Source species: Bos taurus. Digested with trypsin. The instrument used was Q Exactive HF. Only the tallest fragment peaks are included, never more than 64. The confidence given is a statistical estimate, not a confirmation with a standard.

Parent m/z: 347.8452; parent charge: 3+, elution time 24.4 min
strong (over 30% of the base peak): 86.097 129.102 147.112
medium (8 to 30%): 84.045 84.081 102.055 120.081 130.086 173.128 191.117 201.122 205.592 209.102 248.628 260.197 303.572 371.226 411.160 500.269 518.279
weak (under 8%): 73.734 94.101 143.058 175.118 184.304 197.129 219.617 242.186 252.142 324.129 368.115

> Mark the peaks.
{"y1": 147.112, "y2": 260.197, "y4": 518.279, "b2": 209.102, "b3": 324.129, "b4": 411.160, "y1-H2O": 129.102, "y1-NH3": 130.086, "y2-H2O": 242.186, "y3-H2O": 371.226, "y4-H2O": 500.269, "internal SL-CO": 173.128, "internal SL": 201.122, "Imm-E-H2O": 84.045, "Imm-K-NH3": 84.081, "Imm-L/I": 86.097, "Imm-E": 102.055}

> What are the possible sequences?
AHDSLEELK
Confidence: 0.99

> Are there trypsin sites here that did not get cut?
No, none.

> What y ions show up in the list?
y1, y2 and y4.

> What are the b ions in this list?
b2, b3 and b4.

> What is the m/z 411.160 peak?
The signal at m/z 411.160 is annotated b4: the first 4 residues (AHDS), charge 1+.